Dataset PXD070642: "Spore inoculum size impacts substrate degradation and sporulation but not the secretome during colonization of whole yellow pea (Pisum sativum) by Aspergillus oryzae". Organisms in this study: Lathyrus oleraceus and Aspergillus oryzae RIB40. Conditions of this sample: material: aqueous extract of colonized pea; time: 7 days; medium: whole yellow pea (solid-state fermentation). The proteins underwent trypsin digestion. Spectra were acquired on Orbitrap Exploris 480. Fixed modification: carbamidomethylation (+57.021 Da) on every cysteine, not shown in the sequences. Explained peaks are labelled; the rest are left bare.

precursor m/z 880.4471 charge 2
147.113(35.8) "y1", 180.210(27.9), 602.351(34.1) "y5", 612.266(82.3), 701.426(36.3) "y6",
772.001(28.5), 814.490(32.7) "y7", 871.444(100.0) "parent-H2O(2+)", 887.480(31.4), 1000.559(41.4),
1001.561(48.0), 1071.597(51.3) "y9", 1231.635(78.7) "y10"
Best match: QTADLCEQLVNVELK
Probability: 0.90
Mods: only the fixed ones
Elemental formula: C74H126N20O27S
Precursor mass error: -1.4 ppm
Matched intensity: 59%
Cleavages seen: 6 of 14
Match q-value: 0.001
From protein: Phosphatidylglycerol/phosphatidylinositol transfer protein (pltp, O94183)
Position in protein: 108-122
Measured neutral mass: 1758.880 Da
Residues whose order the peaks leave open: Q1-L5, E7-Q8, N11-L14